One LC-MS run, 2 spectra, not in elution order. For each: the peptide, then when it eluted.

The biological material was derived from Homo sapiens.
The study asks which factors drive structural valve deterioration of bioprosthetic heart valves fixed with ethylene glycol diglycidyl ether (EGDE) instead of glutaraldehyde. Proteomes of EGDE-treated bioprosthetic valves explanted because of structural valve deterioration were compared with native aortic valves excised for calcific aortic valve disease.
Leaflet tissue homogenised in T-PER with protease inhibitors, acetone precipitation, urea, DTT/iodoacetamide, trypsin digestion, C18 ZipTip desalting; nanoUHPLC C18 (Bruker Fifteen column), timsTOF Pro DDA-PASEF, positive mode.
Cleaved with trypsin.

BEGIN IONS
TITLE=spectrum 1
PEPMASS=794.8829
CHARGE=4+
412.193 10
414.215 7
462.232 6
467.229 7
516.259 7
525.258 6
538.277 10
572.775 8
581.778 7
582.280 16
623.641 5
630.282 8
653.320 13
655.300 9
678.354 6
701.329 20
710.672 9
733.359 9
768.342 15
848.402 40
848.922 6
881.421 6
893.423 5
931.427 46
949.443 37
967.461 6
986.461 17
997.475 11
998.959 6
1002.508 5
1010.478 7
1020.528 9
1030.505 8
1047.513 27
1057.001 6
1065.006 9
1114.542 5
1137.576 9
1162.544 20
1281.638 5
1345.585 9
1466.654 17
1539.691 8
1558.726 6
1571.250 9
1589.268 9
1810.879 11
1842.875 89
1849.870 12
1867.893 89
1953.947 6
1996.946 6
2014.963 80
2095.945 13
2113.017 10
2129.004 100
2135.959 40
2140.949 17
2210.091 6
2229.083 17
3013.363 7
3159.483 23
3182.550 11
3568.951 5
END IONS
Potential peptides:
* LYHSEAFTVNFGDTEEAKKQIN(deam)DYVEK (secure, 99%)
Annotated peaks: y18 at 2129.004, y16 at 1867.893, y17 at 2014.963, b8-H2O at 931.427, b7 at 848.402, b8 at 949.443, b6 at 701.329, b10 at 1162.544, y6 at 768.342, y5 at 653.320, y16-H2O at 1849.870, y15 at 1810.879, y4 at 538.277, y9 at 1137.576, y18 2+ at 1065.006, b9-H2O at 1030.505, b5 at 630.282, b10-H2O 2+ at 572.775, b10 2+ at 581.778, b3 at 414.215, b26-NH3 at 3013.363, y17-H2O at 1996.946, y17-H2O 2+ at 998.959, y7 at 881.421, y19-H2O at 2210.091, int(FTVN) at 462.232, y25 3+ at 967.461, y19 2+ at 1114.542
Retention time: 24.6 min

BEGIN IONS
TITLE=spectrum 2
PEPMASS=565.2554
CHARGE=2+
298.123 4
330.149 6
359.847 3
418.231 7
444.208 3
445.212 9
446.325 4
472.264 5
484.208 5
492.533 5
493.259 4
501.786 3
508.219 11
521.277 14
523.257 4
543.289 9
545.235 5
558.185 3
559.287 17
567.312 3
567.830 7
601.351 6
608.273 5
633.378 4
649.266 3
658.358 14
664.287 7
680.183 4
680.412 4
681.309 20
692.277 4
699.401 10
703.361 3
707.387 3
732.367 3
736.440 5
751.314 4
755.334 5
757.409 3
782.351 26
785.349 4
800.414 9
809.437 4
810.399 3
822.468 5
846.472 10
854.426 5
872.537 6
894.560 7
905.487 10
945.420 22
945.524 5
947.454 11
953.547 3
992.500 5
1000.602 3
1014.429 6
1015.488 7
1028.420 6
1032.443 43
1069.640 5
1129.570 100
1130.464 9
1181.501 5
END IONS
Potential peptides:
* PSYTC(cam)TC(cam)LK (secure, 99%)
Annotated peaks: y8 at 1032.443, y6 at 782.351, y7 at 945.420, y5 at 681.309, y4 at 521.277, y8-NH3 2+ at 508.219, y5-NH3 at 664.287, b3-H2O at 330.149, b6-H2O at 692.277
Retention time: 24.4 min